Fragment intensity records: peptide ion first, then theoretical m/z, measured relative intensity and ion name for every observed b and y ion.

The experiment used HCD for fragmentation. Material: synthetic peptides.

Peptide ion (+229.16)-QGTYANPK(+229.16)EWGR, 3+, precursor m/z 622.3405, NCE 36
175.119;1.000 <y1>
232.140;0.190 <y2>
358.229;0.470 <b1>
415.250;0.130 <b2>
418.220;0.700 <y3>
501.290;0.460 <y6^2>
516.298;0.500 <b3>
547.262;0.180 <y4>
558.312;0.160 <y7^2>
659.880;0.370 <b8^2>
675.362;0.120 <y9^2>
679.361;0.600 <b4>
724.401;0.690 <b9^2>
725.886;0.200 <y10^2>
750.398;0.460 <b5>
754.396;0.530 <y11^2>
817.441;0.150 <b10^2>
845.951;0.500 <b11^2>
864.441;0.510 <b6>
1001.573;0.300 <y6>
1115.616;0.150 <y7>
1186.653;0.120 <y8>
1507.786;0.070 <y11>

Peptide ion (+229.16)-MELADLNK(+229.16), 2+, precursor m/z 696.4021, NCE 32
361.211;0.370 <b1>
376.276;0.330 <y1>
490.253;0.610 <b2>
490.319;0.280 <y2>
674.374;0.320 <b4>
718.430;0.380 <y4>
789.401;1.000 <b5>
902.551;0.390 <y6>
1016.528;0.170 <b7>
1031.593;0.350 <y7>

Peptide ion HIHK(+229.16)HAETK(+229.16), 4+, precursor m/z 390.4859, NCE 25
239.165;0.120 <y2^2>
251.150;0.260 <b2>
294.847;0.480 <b5^3>
318.526;0.370 <b6^3>
361.540;0.760 <b7^3>
373.237;0.410 <b4^2>
376.276;0.500 <y1>
391.245;0.640 <y6^3>
407.735;0.280 <y5^2>
436.931;0.890 <y7^3>
441.767;0.630 <b5^2>
474.626;0.780 <y8^3>
477.323;1.000 <y2>
541.806;0.070 <b7^2>
606.366;0.530 <y3>
677.403;0.390 <y4>

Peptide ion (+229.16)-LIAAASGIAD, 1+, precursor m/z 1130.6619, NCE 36
205.082;0.020 <y2>
343.254;1.000 <b1>
456.338;0.780 <b2>
527.375;0.850 <b3>
598.413;0.710 <b4>
669.450;0.340 <b5>
756.482;0.170 <b6>
813.503;0.230 <b7>
926.587;0.070 <b8>
997.624;0.020 <b9>

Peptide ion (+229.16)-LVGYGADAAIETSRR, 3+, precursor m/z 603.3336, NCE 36
166.114;0.020 <y2^2>
175.119;0.540 <y1>
209.630;0.020 <y3^2>
260.154;0.300 <y4^2>
324.675;0.070 <y5^2>
331.220;0.020 <y2>
343.254;0.330 <b1>
381.217;0.140 <y6^2>
416.735;0.110 <y7^2>
418.252;0.030 <y3>
442.323;0.200 <b2>
452.254;1.000 <y8^2>
499.344;0.210 <b3>
509.767;0.040 <y9^2>
519.300;0.070 <y4>
545.286;0.010 <y10^2>
573.797;0.030 <y11^2>
648.342;0.070 <y5>
655.328;0.020 <y12^2>
662.407;0.120 <b4>
683.839;0.090 <y13^2>
719.429;0.160 <b5>
733.373;0.120 <y14^2>
761.426;0.030 <y6>
790.466;0.060 <b6>
817.441;0.060 <b14^2>
832.464;0.020 <y7>
903.501;0.020 <y8>
905.493;0.190 <b7>
976.530;0.020 <b8>

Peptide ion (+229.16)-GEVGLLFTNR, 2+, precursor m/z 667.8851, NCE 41
175.119;0.500 <y1>
287.192;0.130 <b1>
289.162;0.090 <y2>
390.210;0.100 <y3>
416.234;0.420 <b2>
515.303;0.170 <b3>
537.278;0.090 <y4>
572.324;0.770 <b4>
650.362;0.080 <y5>
685.408;1.000 <b5>
763.446;0.040 <y6>
798.492;0.490 <b6>
820.468;0.150 <y7>
919.536;0.170 <y8>
945.561;0.090 <b7>
1046.608;0.020 <b8>
1048.579;0.040 <y9>

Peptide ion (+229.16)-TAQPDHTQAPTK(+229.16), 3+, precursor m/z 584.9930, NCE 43
287.692;0.070 <y3^2>
331.218;0.150 <b1>
376.276;0.390 <y1>
402.255;0.330 <b2>
440.230;0.350 <b6^2>
477.323;0.240 <y2>
490.754;0.200 <b7^2>
530.314;0.780 <b3>
554.783;0.050 <b8^2>
574.376;1.000 <y3>
590.301;0.020 <b9^2>
645.413;0.380 <y4>
742.393;0.870 <b5>
773.472;0.080 <y5>
874.520;0.060 <y6>
879.452;0.040 <b6>
980.500;0.010 <b7>

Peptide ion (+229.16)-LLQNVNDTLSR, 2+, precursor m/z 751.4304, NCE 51
175.119;0.630 <y1>
262.151;0.150 <y2>
343.254;1.000 <b1>
375.235;0.090 <y3>
456.338;0.530 <b2>
476.283;0.310 <y4>
584.397;0.410 <b3>
591.310;0.030 <y5>
698.440;0.360 <b4>
705.353;0.030 <y6>